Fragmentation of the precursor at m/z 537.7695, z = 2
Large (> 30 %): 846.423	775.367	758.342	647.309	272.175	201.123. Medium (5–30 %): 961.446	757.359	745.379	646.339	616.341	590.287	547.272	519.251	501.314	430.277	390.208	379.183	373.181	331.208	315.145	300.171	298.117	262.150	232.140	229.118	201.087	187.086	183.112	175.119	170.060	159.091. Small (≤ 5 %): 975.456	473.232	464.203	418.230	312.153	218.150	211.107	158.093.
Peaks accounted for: y1-NH3 158.093; Imm-W 159.091; y1 175.119; internal AE 201.087; y2 262.150; a2 272.175; b2 300.171; internal WQ 315.145; y3-NH3 373.181; y7-H2O++ 379.183; y3 390.208; y4 519.251; y5 590.287; y6 647.309; y7-H2O 757.359; y7-NH3 758.342; y7 775.367; y8 961.446
Matches: {"LWQGAEQSR": 0.99}
Modified residues: none
Error: -0.9 ppm
Bond coverage: 8 of 8

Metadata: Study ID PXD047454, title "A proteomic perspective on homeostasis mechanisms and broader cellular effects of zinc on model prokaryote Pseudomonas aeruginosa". The sample originates from Pseudomonas aeruginosa PAO1. Proteomic study of how zinc availability affects Pseudomonas aeruginosa, comparing cultures grown in M9 minimal medium with or without 14.2 µM added Zn2+. Strain MPAO1 and a cntM knockout unable to make the zinc-complexing metabolite pseudopaline were used, with biological triplicates analysed by both DDA and DIA. The protease used was trypsin. The peptides were measured on Q Exactive.